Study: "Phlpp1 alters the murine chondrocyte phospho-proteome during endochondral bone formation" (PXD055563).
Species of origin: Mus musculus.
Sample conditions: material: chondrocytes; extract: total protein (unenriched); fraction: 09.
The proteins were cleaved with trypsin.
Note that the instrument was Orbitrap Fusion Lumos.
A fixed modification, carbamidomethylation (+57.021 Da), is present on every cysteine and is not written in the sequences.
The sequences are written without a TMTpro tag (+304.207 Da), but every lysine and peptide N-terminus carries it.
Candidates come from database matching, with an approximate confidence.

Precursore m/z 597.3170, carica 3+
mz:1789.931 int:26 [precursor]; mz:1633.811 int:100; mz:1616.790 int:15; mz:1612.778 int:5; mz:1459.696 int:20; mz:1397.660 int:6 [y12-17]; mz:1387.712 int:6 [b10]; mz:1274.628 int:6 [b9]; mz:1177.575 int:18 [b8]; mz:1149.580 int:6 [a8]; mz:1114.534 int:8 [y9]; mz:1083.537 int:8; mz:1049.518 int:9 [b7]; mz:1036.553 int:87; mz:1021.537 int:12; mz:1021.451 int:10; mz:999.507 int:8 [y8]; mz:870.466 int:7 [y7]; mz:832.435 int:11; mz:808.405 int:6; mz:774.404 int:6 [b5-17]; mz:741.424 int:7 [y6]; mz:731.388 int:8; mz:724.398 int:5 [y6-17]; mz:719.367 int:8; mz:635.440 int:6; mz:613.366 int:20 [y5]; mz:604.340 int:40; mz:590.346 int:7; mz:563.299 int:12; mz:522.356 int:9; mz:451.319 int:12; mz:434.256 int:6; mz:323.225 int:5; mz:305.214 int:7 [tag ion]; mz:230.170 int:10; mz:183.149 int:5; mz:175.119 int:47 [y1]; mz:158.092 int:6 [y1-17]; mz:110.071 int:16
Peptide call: AGSRDEEQPLLDR
Conf.: confident, 99%
Calculated mass: 1788.9291 Da; Matched intensity: 32%; Cleavages seen: 8 of 12; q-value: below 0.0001; Protein's organism: Mus musculus; Measured neutral mass: 1788.929 Da; Stretches of unproven order: A1-R4, L11-D12